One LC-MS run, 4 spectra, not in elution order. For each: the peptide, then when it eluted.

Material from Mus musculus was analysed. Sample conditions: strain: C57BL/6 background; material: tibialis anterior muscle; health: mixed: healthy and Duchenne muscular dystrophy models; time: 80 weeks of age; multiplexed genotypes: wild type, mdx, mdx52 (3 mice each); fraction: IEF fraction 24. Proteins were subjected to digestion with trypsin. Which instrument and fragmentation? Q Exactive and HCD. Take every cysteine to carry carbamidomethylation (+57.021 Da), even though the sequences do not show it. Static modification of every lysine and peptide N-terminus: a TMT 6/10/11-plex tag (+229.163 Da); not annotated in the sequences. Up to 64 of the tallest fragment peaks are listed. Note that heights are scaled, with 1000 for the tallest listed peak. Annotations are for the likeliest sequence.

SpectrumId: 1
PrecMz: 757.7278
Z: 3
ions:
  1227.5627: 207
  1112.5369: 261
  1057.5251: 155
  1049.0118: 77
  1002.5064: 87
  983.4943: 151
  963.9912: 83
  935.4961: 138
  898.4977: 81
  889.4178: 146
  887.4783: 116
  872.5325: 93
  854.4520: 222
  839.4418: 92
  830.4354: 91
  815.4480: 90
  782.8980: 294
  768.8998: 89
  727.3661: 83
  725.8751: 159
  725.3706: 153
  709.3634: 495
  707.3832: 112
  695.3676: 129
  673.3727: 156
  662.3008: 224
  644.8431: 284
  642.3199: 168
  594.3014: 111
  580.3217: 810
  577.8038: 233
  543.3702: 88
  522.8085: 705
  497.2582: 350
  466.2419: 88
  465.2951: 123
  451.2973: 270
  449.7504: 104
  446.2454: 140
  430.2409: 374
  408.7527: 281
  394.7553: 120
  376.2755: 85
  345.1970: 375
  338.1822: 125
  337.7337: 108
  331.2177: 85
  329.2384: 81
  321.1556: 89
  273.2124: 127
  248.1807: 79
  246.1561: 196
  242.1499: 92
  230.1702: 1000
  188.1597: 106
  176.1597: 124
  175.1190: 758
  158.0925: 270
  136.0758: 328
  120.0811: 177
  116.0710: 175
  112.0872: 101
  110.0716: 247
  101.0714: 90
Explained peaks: y1 +R = 175.1190 | y2 +Y = 338.1822 | y3 +Q = 466.2419 | y4 +Q = 594.3014 | y5 +L = 707.3832 | y6 +F = 854.4520 | y7 +E = 983.4943 | y8 +E = 1112.5369 | y9 +D = 1227.5627 | y13^2 = 963.9912 | b1 +D = 345.1970 | b3^2 +KN = 408.7527 | b4^2 +L = 465.2951 | b5^2 +D = 522.8085 | b6^2 +D = 580.3217 | b7^2 +E = 644.8431 | b8^2 +E = 709.3634 | b9^2 +F = 782.8980 | b10^2 +L = 839.4418 | y1-NH3 = 158.0925 | y2-NH3 = 321.1556 | b10-H2O^2 = 830.4354 | internal LQ = 242.1499 | Imm-Q = 101.0714 | Imm-R-NH3 = 112.0872 | Imm-F = 120.0811 | Imm-Y = 136.0758 | whole tag = 230.1702
Likeliest peptide: DKNLDDEEFLQQYR [near certain]
Elution time: 42.7 minutes

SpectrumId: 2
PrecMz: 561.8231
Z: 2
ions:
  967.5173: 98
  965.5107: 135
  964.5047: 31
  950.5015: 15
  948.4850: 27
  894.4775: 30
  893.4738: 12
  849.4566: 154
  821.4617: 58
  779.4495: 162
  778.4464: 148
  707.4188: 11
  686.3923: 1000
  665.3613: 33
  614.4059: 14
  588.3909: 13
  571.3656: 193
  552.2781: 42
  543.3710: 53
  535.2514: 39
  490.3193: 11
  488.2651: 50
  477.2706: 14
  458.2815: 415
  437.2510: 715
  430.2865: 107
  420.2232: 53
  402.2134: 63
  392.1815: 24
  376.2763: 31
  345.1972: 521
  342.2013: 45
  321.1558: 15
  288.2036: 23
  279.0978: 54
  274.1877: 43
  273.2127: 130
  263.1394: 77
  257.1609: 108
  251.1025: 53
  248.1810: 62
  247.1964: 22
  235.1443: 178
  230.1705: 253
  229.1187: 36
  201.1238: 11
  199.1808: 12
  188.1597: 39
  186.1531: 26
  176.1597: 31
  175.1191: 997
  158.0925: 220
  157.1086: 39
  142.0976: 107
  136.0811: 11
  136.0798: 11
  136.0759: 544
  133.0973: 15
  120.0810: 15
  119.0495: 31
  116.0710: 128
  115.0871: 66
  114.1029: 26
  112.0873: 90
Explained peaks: y1 +R = 175.1191 | y2 +V = 274.1877 | y3 +Y = 437.2510 | y4 +D = 552.2781 | y5 +I = 665.3613 | y6 +L = 778.4464 | b1 +D = 345.1972 | b2 +L = 458.2815 | b3 +I = 571.3656 | b4 +D = 686.3923 | b5 +Y = 849.4566 | y1-H2O = 157.1086 | y1-NH3 = 158.0925 | y2-NH3 = 257.1609 | y3-NH3 = 420.2232 | y4-NH3 = 535.2514 | a2 = 430.2865 | a3 = 543.3710 | a5 = 821.4617 | internal ID-CO = 201.1238 | internal ID = 229.1187 | internal YV-CO = 235.1443 | internal DY-CO = 251.1025 | internal YV = 263.1394 | internal DY = 279.0978 | internal LID = 342.2013 | internal IDY = 392.1815 | Imm-R-NH3 = 112.0873 | Imm-Y = 136.0759 | whole tag = 230.1705
Likeliest peptide: DLIDYVR [near certain]
Elution time: 46.7 minutes

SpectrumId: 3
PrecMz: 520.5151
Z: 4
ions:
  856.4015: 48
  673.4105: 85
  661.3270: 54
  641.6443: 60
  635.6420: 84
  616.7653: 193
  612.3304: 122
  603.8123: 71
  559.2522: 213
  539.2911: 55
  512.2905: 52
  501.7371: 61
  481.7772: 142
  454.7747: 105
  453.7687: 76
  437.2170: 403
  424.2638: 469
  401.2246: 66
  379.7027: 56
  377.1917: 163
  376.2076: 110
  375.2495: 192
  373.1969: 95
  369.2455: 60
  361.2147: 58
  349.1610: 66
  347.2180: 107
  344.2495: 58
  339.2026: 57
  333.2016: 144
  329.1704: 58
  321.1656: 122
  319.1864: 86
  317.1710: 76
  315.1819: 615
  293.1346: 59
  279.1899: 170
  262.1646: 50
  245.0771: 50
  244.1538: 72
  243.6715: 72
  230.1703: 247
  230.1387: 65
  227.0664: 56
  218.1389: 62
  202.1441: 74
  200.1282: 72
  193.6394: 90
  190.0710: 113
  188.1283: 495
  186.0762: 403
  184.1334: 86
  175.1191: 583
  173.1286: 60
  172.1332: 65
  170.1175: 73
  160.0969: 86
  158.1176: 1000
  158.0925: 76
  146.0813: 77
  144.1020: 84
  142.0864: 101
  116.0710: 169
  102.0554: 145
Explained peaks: y1 +R = 175.1191 | y5^2 = 424.2638 | y6^2 +D = 481.7772 | y7^2 +D = 539.2911 | y8^2 +E = 603.8123 | y9^2 +D = 661.3270 | b1^2 +R = 193.6394 | b3^2 +QD = 315.1819 | b4^2 +E = 379.7027 | b5^2 +D = 437.2170 | b6^2 +E = 501.7371 | b7^2 +D = 559.2522 | b8^2 +D = 616.7653 | b12^3 = 635.6420 | y1-NH3 = 158.0925 | b3-NH3 = 612.3304 | b5-NH3 = 856.4015 | internal DSLK = 673.4105 | Imm-E = 102.0554 | whole tag = 230.1703
Likeliest peptide: RQDEDEDDSLKDR [near certain]
Elution time: 16.8 minutes

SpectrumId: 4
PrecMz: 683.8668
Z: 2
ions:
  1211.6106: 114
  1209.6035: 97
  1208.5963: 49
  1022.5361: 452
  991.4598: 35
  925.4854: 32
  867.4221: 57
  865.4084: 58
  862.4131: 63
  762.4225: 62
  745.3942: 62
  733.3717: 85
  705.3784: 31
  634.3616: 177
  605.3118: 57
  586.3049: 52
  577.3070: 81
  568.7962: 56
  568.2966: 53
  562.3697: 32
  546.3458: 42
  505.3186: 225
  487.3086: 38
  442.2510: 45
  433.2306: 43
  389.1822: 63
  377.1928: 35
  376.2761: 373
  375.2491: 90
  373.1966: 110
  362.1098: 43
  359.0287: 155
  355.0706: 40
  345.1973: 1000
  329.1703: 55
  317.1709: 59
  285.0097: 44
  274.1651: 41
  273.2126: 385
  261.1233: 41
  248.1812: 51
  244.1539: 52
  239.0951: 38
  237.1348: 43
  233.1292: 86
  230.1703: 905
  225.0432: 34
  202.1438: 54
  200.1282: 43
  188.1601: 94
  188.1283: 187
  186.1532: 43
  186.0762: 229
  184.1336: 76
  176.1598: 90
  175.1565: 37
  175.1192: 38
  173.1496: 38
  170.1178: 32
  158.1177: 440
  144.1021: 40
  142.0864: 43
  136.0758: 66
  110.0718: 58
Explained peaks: y1 +K = 376.2761 | y2 +E = 505.3186 | y3 +E = 634.3616 | y4 +Q = 762.4225 | y5 +Y = 925.4854 | y6 +P = 1022.5361 | b1 +D = 345.1973 | b2 +P = 442.2510 | b3 +Y = 605.3118 | b4 +Q = 733.3717 | b5 +E = 862.4131 | b6 +E = 991.4598 | y2-H2O = 487.3086 | y4-NH3 = 745.3942 | y4-NH3^2 = 373.1966 | a4 = 705.3784 | internal PYQ = 389.1822 | Imm-Y = 136.0758 | whole tag = 230.1703
Likeliest peptide: DPYQEEK [near certain]
Elution time: 24.2 minutes